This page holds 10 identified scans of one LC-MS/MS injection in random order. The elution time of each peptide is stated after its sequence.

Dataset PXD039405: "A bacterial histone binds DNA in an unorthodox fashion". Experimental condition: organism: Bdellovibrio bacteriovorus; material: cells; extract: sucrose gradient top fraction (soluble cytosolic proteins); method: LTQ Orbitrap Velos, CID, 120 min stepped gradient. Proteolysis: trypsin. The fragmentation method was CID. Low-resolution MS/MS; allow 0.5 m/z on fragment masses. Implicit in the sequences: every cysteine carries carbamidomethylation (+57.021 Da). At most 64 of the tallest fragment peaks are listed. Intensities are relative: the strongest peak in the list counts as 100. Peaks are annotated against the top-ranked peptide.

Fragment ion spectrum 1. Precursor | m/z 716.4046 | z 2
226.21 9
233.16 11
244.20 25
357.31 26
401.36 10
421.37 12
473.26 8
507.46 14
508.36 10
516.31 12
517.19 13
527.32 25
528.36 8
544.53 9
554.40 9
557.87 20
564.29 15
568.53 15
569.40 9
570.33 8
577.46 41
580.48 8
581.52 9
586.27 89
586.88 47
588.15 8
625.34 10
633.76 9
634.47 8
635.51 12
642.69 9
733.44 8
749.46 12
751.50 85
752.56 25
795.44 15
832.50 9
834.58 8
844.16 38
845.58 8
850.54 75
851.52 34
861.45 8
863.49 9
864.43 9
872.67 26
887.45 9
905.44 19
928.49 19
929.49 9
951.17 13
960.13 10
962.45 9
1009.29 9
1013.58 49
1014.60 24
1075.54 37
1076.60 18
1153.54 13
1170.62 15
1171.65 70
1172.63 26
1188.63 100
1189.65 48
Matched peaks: 244.20 is y2 +PK, 357.31 is y3 +L, 527.32 is y5 +GI, 751.50 is y7 +SH, 850.54 is y8 +V, 1013.58 is y9 +Y, 507.46 is y9++, 557.87 is y10++ +T, 1171.65 is y11 +G, 586.27 is y11++, 905.44 is b8, 962.45 is b9 +G, 1075.54 is b10 +I, 1188.63 is b11 +L, 226.21 is y2-H2O, 733.44 is y7-H2O, 832.50 is y8-H2O, 577.46 is y11-H2O++, 564.29 is b5-H2O, 887.45 is b8-H2O, 1170.62 is b11-H2O, 233.16 is a2, 528.36 is y5 iso1, 752.56 is y7 iso1, 851.52 is y8 iso1, 1014.60 is y9 iso1, 1076.60 is b10 iso1, 1172.63 is y11 iso1, 1189.65 is b11 iso1
Possible sequences:
1) FLGTYVSHGILPK - near certain
Elution time: 96.2 minutes

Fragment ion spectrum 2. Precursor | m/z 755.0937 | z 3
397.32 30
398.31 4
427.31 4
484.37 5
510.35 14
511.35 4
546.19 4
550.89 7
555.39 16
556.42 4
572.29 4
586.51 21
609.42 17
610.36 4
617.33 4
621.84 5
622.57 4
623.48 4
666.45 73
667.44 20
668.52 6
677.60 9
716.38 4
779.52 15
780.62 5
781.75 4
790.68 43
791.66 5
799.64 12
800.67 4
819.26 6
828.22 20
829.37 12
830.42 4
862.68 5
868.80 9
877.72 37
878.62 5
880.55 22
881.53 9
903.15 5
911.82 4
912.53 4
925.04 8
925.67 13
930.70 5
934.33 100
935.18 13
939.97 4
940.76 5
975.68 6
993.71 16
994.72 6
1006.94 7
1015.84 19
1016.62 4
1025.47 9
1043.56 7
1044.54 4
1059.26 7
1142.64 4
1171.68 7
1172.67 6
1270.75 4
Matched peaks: 397.32 is y3 +YSK, 510.35 is y4 +L, 609.42 is y5 +V, 666.45 is y6 +G, 779.52 is y7 +L, 880.55 is y8 +T, 993.71 is y9 +L, 427.31 is b4, 555.39 is b5 +K, 550.89 is b10++, 1171.68 is b11 +A, 586.51 is b11++, 1270.75 is b12 +V, 799.64 is b15++ +LTL, 828.22 is b16++ +G, 877.72 is b17++ +V, 934.33 is b18++ +L, 1015.84 is b19++ +Y, 1059.26 is b20++ +S, 790.68 is b15-H2O++, 868.80 is b17-H2O++, 925.04 is b18-H2O++, 398.31 is y3 iso1, 511.35 is y4 iso1, 556.42 is b5 iso1, 610.36 is y5 iso1, 667.44 is y6 iso1, 780.62 is y7 iso1, 881.53 is y8 iso1, 994.72 is y9 iso1, 1172.67 is b11 iso1
Possible sequences:
1) ALELKPDFADAVLTLGVLYSK - near certain
Elution time: 135.3 minutes

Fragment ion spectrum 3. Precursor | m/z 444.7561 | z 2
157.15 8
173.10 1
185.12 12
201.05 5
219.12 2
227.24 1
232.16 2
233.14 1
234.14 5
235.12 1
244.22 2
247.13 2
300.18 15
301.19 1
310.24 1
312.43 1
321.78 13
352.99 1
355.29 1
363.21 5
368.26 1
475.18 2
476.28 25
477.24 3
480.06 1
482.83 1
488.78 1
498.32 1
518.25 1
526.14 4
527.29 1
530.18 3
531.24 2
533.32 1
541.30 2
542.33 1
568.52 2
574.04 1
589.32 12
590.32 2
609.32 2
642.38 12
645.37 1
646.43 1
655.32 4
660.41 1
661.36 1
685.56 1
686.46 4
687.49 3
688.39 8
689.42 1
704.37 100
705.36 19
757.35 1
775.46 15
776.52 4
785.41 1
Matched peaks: 234.14 is y2 +SK, 363.21 is y3 +E, 476.28 is y4 +L, 589.32 is y5 +I, 704.37 is y6 +D, 775.46 is y7 +A, 185.12 is b2 +LA, 300.18 is b3 +D, 655.32 is b6 +ILE, 686.46 is y6-H2O, 157.15 is a2, 477.24 is y4 iso1, 590.32 is y5 iso1, 705.36 is y6 iso1, 776.52 is y7 iso1
Possible sequences:
1) LADILESK - near certain
Elution time: 74.0 minutes

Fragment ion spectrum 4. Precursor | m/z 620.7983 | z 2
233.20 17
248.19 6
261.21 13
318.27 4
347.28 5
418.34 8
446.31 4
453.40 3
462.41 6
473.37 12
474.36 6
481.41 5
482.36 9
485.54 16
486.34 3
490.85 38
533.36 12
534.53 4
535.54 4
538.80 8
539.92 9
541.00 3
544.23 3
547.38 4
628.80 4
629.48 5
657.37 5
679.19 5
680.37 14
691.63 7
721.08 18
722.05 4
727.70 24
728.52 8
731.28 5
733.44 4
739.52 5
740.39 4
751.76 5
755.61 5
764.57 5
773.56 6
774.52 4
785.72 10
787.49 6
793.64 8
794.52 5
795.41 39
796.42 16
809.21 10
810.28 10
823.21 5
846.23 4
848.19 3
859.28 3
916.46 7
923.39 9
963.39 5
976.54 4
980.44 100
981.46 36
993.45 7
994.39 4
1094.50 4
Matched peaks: 248.19 is y2 +TK, 347.28 is y3 +V, 533.36 is y5 +DA, 680.37 is y6 +M(ox), 795.41 is y7 +D, 923.39 is y8 +Q, 980.44 is y9 +G, 490.85 is y9++, 547.38 is y10++ +L, 261.21 is b2 +FL, 318.27 is b3 +G, 446.31 is b4 +Q, 993.45 is b9, 1094.50 is b10 +T, 963.39 is y9-NH3, 544.23 is b5-NH3, 976.54 is b9-NH3, 233.20 is a2, 534.53 is y5 iso1, 796.42 is y7 iso1, 981.46 is y9 iso1, 994.39 is b9 iso1
Possible sequences:
1) FLGQDM(ox)DAVTK - near certain
Elution time: 67.3 minutes

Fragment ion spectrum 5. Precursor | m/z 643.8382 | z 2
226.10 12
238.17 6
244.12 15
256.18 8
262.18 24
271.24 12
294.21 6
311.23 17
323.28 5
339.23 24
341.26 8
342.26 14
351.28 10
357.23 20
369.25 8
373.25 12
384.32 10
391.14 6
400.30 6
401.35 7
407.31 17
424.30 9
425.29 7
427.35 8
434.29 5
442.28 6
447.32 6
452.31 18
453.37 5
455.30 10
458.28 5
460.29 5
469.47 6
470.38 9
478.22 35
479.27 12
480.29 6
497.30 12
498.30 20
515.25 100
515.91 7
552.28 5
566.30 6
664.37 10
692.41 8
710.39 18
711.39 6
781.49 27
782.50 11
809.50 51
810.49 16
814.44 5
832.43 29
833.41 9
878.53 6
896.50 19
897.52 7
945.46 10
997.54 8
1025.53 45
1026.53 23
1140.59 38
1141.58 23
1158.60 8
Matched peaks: 262.18 is y2 +DK, 391.14 is y3 +E, 478.22 is y4 +S, 664.37 is y6 +SV, 832.43 is y8 +PA, 945.46 is y9 +L, 1158.60 is y11 +GR, 342.26 is b4, 455.30 is b5 +L, 552.28 is b6 +P, 710.39 is b8 +AS, 809.50 is b9 +V, 896.50 is b10 +S, 1025.53 is b11 +E, 1140.59 is b12 +D, 244.12 is y2-H2O, 373.25 is y3-H2O, 460.29 is y4-H2O, 814.44 is y8-H2O, 692.41 is b8-H2O, 878.53 is b10-H2O, 427.35 is a5, 781.49 is a9, 997.54 is a11, 479.27 is y4 iso1, 711.39 is b8 iso1, 810.49 is b9 iso1, 833.41 is y8 iso1, 897.52 is b10 iso1, 1026.53 is b11 iso1
Possible sequences:
1) AGGRLPASVSEDK - near certain
Elution time: 38.6 minutes

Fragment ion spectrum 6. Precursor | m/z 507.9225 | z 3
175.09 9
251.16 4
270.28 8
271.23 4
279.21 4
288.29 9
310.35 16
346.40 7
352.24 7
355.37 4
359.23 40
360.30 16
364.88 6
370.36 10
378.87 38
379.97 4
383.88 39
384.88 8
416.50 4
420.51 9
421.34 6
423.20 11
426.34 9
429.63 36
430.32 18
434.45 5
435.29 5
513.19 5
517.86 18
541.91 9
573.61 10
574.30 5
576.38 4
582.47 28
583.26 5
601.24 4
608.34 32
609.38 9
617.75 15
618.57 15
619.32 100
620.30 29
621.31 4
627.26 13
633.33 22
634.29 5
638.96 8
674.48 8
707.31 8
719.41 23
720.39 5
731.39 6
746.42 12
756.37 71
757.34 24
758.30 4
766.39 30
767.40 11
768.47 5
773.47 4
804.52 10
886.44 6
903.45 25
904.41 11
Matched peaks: 175.09 is y1 +R, 288.29 is y2 +L, 359.23 is y3 +A, 619.32 is y5 +ME, 310.35 is y5++, 766.39 is y6 +F, 383.88 is y6++, 513.19 is b4, 756.37 is b6 +NE, 378.87 is b6++, 903.45 is b7 +F, 517.86 is b8++ +M, 582.47 is b9++ +E, 601.24 is y5-H2O, 886.44 is b7-NH3, 617.75 is b10++ or y10-H2O++, 627.26 is b5 or y10++, 674.48 is b11++ or y11-H2O++, 620.30 is y5 iso1, 757.34 is b6 iso1, 767.40 is y6 iso1, 904.41 is b7 iso1
Possible sequences:
1) RLQDNEFMEALR - near certain
Elution time: 95.4 minutes

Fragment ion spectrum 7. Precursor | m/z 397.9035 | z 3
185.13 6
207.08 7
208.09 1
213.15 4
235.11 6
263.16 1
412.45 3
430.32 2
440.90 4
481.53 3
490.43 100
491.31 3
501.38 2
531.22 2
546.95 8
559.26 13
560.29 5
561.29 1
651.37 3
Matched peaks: 501.38 is y4, 412.45 is y7++ +HGQ, 440.90 is y8++ +G, 490.43 is y9++ +V, 546.95 is y10++ +I, 213.15 is b2 +VI
Possible sequences:
1) VIVGHGQNLVR - near certain
Elution time: 45.6 minutes

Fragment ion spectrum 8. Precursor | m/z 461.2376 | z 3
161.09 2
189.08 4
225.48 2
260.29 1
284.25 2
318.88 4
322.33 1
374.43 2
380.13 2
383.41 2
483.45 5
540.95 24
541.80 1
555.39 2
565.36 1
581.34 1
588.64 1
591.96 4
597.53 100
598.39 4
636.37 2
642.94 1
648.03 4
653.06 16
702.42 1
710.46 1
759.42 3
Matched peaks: 318.88 is y5++, 483.45 is y8++ +SLE, 540.95 is y9++ +D, 597.53 is y10++ +L, 648.03 is y11++ +T, 189.08 is b2 +ST
Possible sequences:
1) STLDSLEADFRK - near certain
Elution time: 101.0 minutes

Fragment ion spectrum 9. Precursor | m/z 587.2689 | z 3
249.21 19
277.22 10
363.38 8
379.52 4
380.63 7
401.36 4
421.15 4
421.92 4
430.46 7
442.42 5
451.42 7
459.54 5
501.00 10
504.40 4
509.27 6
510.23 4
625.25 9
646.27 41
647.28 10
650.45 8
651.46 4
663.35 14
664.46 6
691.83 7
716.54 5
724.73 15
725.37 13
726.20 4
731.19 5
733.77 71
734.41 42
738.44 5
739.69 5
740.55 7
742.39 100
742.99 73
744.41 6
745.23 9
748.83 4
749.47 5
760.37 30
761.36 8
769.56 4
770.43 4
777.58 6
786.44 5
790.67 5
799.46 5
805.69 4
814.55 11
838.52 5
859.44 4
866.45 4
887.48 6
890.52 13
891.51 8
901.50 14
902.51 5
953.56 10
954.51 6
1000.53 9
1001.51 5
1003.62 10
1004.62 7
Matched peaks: 646.27 is y6, 760.37 is y7 +N, 859.44 is y8 +V, 663.35 is y12++, 691.83 is y13++ +G, 742.39 is y14++ +T, 277.22 is b2 +YI, 786.44 is b7, 901.50 is b8 +D, 451.42 is b8++, 1000.53 is b9 +V, 501.00 is b9++, 814.55 is b15++, 249.21 is a2, 647.28 is y6 iso1, 761.36 is y7 iso1, 902.51 is b8 iso1, 1001.51 is b9 iso1
Possible sequences:
1) YITGHTLDVNGGMHMN - near certain
Elution time: 83.2 minutes

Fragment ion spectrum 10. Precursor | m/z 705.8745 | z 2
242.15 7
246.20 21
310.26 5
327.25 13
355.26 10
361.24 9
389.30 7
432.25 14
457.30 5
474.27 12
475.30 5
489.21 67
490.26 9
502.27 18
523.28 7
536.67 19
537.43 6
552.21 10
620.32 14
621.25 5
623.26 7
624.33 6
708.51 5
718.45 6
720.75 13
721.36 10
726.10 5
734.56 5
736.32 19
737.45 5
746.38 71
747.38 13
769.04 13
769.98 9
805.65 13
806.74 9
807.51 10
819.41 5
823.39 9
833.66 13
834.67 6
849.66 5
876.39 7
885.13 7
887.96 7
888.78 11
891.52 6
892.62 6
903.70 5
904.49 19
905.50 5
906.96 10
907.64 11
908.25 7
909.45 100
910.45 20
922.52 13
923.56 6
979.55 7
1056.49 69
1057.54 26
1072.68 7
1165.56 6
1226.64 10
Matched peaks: 246.20 is y2 +AR, 361.24 is y3 +D, 432.25 is y4 +A, 489.21 is y5 +G, 746.38 is y8 +ASV, 909.45 is y9 +Y, 1056.49 is y10 +F, 1226.64 is y12 +GL, 242.15 is b3 +ALG, 355.26 is b4 +L, 502.27 is b5 +F, 736.32 is b7 +YA, 823.39 is b8 +S, 922.52 is b9 +V, 979.55 is b10 +G, 1165.56 is b12 +AD, 891.52 is y9-H2O, 718.45 is b7-H2O, 904.49 is b9-H2O, 327.25 is a4, 474.27 is a5, 708.51 is a7, 490.26 is y5 iso1, 737.45 is b7 iso1, 747.38 is y8 iso1, 910.45 is y9 iso1, 923.56 is b9 iso1, 1057.54 is y10 iso1
Possible sequences:
1) ALGLFYASVGADAR - near certain
Elution time: 116.5 minutes